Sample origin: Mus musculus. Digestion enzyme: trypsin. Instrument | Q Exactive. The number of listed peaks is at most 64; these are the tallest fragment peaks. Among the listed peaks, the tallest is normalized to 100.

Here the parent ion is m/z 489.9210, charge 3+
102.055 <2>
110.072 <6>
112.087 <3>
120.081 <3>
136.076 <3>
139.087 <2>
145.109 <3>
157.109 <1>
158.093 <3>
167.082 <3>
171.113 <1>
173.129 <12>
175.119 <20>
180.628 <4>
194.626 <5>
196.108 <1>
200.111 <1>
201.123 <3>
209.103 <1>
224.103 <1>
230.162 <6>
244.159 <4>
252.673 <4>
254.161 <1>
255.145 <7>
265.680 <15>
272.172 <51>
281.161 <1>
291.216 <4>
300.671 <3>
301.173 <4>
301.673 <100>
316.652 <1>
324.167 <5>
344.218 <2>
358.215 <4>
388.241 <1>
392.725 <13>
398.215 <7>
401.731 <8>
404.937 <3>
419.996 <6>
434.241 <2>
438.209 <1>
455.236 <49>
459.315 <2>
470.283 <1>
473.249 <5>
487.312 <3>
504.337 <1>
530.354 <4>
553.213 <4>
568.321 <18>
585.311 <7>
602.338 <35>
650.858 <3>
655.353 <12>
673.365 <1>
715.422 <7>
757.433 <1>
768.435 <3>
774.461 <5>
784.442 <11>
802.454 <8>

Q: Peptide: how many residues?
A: Length: 12 residues.

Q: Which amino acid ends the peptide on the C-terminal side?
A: Arginine (R)

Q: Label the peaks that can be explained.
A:
  301.673 b_4++
  272.172 y_2
  455.236 y_5-H3PO4
  602.338 b_4
  175.119 y_1
  568.321 y_6-H3PO4
  392.725 b_6-H2O++
  655.353 y_7-H3PO4
  173.129 int(IS-CO)
  784.442 b_6-H2O
  401.731 b_6++
  802.454 b_6
  585.311 b_4-NH3
  255.145 y_2-NH3
  715.422 b_5
  398.215 y_4-H3PO4
  774.461 a_6
  194.626 b_2++
  244.159 b_3++
  358.215 b_5++
  553.213 y_5
  487.312 b_3
  145.109 tag ion
  201.123 int(IS)
  158.093 y_1-NH3
  768.435 y_8-H3PO4
  112.087 imm. R-NH3
  459.315 a_3
  254.161 y_2-H2O
  171.113 int(LG)
  388.241 b_2
  157.109 y_1-H2O
  470.283 b_3-NH3

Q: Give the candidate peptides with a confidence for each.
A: [iTRAQ4plex]-RSVDISLGGS[Phospho]PR
P(correct): 99%
Competing matches: none close

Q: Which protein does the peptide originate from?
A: Pleckstrin homology domain-containing family A member 7 (Plekha7, Q3UIL6), residues 600 to 611.

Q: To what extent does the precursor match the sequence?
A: The deviation from the calculated m/z of 489.9194 is +3.2 ppm.